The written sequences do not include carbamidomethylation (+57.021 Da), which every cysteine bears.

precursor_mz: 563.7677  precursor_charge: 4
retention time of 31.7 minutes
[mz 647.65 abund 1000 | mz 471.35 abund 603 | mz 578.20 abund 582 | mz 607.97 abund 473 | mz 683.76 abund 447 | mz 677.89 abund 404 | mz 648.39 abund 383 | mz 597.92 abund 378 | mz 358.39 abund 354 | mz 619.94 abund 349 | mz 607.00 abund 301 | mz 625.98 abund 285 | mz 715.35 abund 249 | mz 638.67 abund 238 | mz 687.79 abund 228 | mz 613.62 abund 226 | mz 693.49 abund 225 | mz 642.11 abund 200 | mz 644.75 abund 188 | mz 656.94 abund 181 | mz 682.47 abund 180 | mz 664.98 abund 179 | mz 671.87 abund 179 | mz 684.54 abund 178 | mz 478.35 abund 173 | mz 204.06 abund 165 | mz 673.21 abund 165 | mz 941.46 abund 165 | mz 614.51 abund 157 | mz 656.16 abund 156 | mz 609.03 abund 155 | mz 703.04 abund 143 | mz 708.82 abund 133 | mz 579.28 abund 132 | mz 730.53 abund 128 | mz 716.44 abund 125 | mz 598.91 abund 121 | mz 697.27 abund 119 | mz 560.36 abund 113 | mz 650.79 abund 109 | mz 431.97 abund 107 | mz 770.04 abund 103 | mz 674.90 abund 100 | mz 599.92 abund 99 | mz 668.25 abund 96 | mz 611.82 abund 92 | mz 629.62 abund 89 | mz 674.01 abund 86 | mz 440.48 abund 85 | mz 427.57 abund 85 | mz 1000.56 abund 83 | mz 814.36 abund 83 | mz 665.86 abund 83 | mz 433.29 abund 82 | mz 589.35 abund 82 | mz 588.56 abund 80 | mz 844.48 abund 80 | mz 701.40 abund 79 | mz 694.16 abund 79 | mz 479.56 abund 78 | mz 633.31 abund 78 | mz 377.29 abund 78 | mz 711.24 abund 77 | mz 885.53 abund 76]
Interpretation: SSHTQEREVASVPEHGTSEGK
P(correct): 99%
Mods: none; Precursor error: -2.1 ppm; Bond coverage: 8 of 20; Source protein: A rare lipoprotein A (rlpA, Q6MI39); Location: 52-72; Measured neutral mass: 2251.042 Da; Order taken from the database: H3-E8, V9-S11, G16-E19, G20-K21
Annotated peaks:
y2: 204.06
y7²⁺: 358.39
y9²⁺: 471.35
b8²⁺: 478.35
y6-H2O: 560.36
y6: 578.20
y6 M+1: 579.28
b11-H2O²⁺: 597.92
b11²⁺: 607.00
y18³⁺ or b12-H2O²⁺: 647.65
b19³⁺: 683.76
y19³⁺: 693.49
y7: 715.35
y7 M+1: 716.44
y8: 844.48
y9: 941.46

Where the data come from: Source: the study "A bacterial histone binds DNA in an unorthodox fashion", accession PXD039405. Experimental condition: organism: Bdellovibrio bacteriovorus; material: cells; extract: sucrose gradient top fraction (soluble cytosolic proteins); method: LTQ Orbitrap Velos, CID, 120 min stepped gradient. The digesting enzyme was trypsin. Peptides were fragmented with CID. Fragment masses are of low resolution, good to about 0.5 m/z.